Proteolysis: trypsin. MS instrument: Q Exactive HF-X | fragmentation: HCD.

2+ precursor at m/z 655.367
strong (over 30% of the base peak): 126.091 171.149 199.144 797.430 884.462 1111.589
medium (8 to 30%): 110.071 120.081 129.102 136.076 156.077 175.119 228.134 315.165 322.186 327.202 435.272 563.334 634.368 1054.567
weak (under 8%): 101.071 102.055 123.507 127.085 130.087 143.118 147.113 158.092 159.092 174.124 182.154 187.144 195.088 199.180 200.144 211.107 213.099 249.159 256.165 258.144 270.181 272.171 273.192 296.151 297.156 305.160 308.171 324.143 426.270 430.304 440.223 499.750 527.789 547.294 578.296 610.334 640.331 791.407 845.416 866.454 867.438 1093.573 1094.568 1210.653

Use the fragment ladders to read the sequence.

For the precursor at m/z 655.367 in charge state 2+, the neutral mass is 1308.719 Da.

Beginning at water plus a proton (19.018), read the y ions from the C-terminus:
y1 175.119: +156.101 = R
y2 322.186: +147.067 = F
y3 435.272: +113.086 = L/I
y4 563.334: +128.062 = Q
y5 634.368: +71.034 = A
y6 797.430: +163.062 = Y
y7 884.462: +87.032 = S
y? 1054.567: +170.105 = a gap consistent with A + V, or G + L/I
y? 1111.589: +57.022 = G
y? 1210.653: +99.064 = V
Subtract the last y ion from the whole peptide (MH+): 99.07 = V

Starting from a proton (1.007), the b series reads from the N-terminus:
b2 199.144: +198.137 = tentatively V + V
b3 256.165: +57.021 = G
b? 426.270: +170.105 = a gap consistent with A + V, or G + L/I

From these steps alone: VVG<170.105>SYAQLFR. Leu and Ile weigh the same, so both are written L.

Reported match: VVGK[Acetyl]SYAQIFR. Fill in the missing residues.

170.105 = K[Acetyl] (calculated 170.106)
Peptide mass: 1308.719 Da (calculated).

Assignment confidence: very strong
Assigned peaks:
126.091,imm. K(ac)-NH3
884.462,y7
171.149,a2
1111.589,y9
199.144,b2
797.430,y6
634.368,y5
228.134,int. GK[Acetyl]
175.119,y1
136.076,imm. Y
322.186,y2
327.202,int. VGK[Acetyl]
563.334,y4
1054.567,y8
315.165,int. GK[Acetyl]S
120.081,imm. F
435.272,y3
866.454,y7-H2O
297.156,int. GK[Acetyl]S-H2O
143.118,imm. K(ac)
101.071,imm. Q
256.165,b3
1210.653,y10
258.144,int. K[Acetyl]S
547.294,y9-H2O++
1094.568,y9-NH3
867.438,y7-NH3
426.270,b4
305.160,y2-NH3
158.092,y1-NH3
1093.573,y9-H2O
527.789,y8++